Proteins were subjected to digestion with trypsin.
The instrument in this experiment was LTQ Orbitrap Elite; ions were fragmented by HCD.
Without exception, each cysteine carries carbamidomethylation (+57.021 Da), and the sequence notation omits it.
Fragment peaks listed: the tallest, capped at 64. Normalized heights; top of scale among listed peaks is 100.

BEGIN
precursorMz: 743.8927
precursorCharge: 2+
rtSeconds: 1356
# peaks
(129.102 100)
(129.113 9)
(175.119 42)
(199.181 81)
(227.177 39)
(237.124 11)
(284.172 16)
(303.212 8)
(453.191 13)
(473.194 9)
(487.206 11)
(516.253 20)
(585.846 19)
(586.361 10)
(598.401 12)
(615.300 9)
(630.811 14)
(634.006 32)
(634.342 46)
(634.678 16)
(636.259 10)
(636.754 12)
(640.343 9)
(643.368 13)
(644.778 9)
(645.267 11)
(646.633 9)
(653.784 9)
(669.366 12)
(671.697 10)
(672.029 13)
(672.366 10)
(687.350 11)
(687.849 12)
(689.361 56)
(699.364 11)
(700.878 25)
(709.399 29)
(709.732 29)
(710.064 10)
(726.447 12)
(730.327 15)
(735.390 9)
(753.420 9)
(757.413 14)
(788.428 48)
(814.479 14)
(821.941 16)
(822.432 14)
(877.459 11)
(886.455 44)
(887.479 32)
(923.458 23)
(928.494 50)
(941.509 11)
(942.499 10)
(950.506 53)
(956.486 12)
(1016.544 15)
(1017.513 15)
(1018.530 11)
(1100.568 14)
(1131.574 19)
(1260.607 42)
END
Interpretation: ILEDEVVGEEAKR
Confidence: 0.99
Other contenders: nothing close
Mass error: +2.3 ppm
Share of listed intensity explained: 33%
Cleavages seen: 8 of 12
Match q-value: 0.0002
Stretches of unproven order: E5-V6, G8-A11
Peak assignments:
* 129.11 = immonium R
* 175.12 = y1+
* 199.18 = a2+
* 227.18 = b2+
* 303.21 = y2+
* 487.21 = int. LEDE
* 615.30 = y5-NH3+
* 630.81 = y11++
* 687.35 = y12++
* 687.85 = y12++ isotope
* 689.36 = y6+
* 699.36 = b6+
* 735.39 = prec-NH3++
* 788.43 = y7+
* 1016.54 = y9+
* 1131.57 = y10+
* 1260.61 = y11+